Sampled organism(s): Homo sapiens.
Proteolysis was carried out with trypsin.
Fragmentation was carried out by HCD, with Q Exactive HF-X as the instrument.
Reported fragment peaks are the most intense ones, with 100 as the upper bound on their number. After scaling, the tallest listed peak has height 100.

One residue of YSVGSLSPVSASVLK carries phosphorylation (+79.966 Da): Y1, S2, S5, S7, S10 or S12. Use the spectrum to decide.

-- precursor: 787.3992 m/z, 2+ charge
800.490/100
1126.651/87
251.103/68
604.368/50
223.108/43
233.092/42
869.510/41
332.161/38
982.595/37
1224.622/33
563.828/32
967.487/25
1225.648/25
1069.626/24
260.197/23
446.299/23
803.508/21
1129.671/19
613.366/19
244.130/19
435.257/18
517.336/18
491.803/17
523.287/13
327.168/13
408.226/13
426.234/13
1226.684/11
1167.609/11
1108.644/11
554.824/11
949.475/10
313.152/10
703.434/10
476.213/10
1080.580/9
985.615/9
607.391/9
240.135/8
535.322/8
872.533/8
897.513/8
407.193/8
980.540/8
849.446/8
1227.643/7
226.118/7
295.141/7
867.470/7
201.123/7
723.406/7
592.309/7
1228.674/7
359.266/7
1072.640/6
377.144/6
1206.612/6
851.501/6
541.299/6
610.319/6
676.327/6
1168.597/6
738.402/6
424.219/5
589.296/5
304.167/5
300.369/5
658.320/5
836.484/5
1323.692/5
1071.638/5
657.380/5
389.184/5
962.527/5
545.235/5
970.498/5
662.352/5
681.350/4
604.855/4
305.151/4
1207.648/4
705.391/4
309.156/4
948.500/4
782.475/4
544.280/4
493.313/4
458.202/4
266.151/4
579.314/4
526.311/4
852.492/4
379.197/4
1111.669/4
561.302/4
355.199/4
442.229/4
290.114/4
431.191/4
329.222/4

S7 fits y9 at 967.487 and y10 at 1080.580; the alternative, S5, fails to. Modification at S7 explains y6 at 604.368, y7 at 703.434 and y8 at 800.490; modification at S10 does not. S7 fits b2 at 251.103, y9 at 967.487 and y12 at 1224.622; the alternative, S2, fails to. Site assignment: S7 (YSVGSLS(+79.97)PVSASVLK).

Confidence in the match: 99%
Peak identities: {"y8": 800.490, "y12-H3PO4": 1126.651, "b2": 251.103, "y6": 604.368, "a2": 223.108, "b2-H2O": 233.092, "y9-H3PO4": 869.510, "b3-H2O": 332.161, "y10-H3PO4": 982.595, "y12": 1224.622, "y12-H3PO4^2": 563.828, "y9": 967.487, "y11-H3PO4": 1069.626, "y2": 260.197, "y4": 446.299, "y13-H3PO4^2": 613.366, "internal-SVG": 244.130, "y9-H3PO4^2": 435.257, "y5": 517.336, "y10-H3PO4^2": 491.803, "y11": 1167.609, "y9-H2O": 949.475, "y7": 703.434, "b5-H2O": 476.213, "y10": 1080.580, "y11-H3PO4^2": 535.322, "b4": 407.193, "internal-SVG-H2O": 226.118, "internal-SL": 201.123, "y3": 359.266, "y12-H2O": 1206.612, "internal-PVSASV": 541.299, "b7-H3PO4": 676.327, "parent-H3PO4^2": 738.402, "b6-H2O": 589.296, "y13": 1323.692, "b4-H2O": 389.184, "y13^2": 662.352, "y8-H2O": 782.475, "a4": 379.197, "internal-PVSA": 355.199, "internal-PVSAS": 442.229}